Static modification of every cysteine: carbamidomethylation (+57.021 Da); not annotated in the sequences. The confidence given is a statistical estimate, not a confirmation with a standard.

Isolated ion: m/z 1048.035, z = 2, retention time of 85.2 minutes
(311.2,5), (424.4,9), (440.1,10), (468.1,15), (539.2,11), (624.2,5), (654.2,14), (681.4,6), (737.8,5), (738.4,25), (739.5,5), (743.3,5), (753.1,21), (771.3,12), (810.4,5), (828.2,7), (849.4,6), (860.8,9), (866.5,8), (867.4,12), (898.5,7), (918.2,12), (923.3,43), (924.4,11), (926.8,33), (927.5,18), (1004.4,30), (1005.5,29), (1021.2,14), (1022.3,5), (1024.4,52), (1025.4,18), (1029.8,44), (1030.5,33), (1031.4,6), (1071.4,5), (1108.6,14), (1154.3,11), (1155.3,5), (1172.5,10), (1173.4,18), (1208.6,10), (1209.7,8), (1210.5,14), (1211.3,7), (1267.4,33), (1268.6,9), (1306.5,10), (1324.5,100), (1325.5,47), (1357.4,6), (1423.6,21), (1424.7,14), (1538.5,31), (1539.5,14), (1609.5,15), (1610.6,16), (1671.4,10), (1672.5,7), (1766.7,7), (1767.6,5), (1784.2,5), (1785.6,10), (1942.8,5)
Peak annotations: [(311.2, "y3 +GTK(+6)"), (624.2, "y6 +SIL"), (681.4, "y7 +G"), (738.4, "y8 +G"), (866.5, "y9 +Q"), (923.3, "y10 +G"), (1024.4, "y11 +T"), (1210.5, "y12 +W"), (1267.4, "y13 +G"), (1324.5, "y14 +G"), (1423.6, "y15 +V"), (1538.5, "y16 +D"), (898.5, "y18++ +WA"), (926.8, "y19++ +G"), (771.3, "b7"), (828.2, "b8 +G"), (1071.4, "b10 +GW"), (1172.5, "b11 +T"), (1357.4, "b13 +GQ"), (1942.8, "b20"), (849.4, "y9-NH3"), (1306.5, "y14-H2O"), (468.1, "b4-H2O"), (539.2, "b5-H2O"), (654.2, "b6-H2O"), (753.1, "b7-H2O"), (810.4, "b8-H2O"), (867.4, "b9-H2O"), (1154.3, "b11-H2O"), (1766.7, "b18-H2O"), (743.3, "a7"), (739.5, "y8 13C"), (924.4, "y10 13C"), (1025.4, "y11 13C"), (1155.3, "b11-H2O 13C"), (1325.5, "y14 13C"), (1424.7, "y15 13C"), (1539.5, "y16 13C")]
Sequence: EIGWADVGGWTGQGGSILGTK(+6)
Confidence: 0.99
Lower-ranked matches: none in contention
PTMs: a heavy SILAC label on K21; Molecular formula: C87[13C]6H141N25O30; Calculated mass: 2094.0477 Da; Explained intensity: 65%; From protein: ATP-dependent 6-phosphofructokinase, platelet type (Pfkp, Q9WUA3); Observed mass: 2094.055 Da; Order not fixed by the main ion series: E1-I2, W4-A5, S16-L18, G19-T20

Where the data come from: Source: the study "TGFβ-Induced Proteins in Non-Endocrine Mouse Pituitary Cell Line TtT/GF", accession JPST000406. organism=Mus musculus. Recorded for this sample: strain: TtT/GF; material: cultured cells; silac mix: vehicle (light) and SB431542 TGFβ receptor I inhibitor (heavy); fraction: fraction 2. The proteins were cleaved with trypsin. The peptides were measured on LTQ Orbitrap. Fragment tolerance: 0.5 m/z.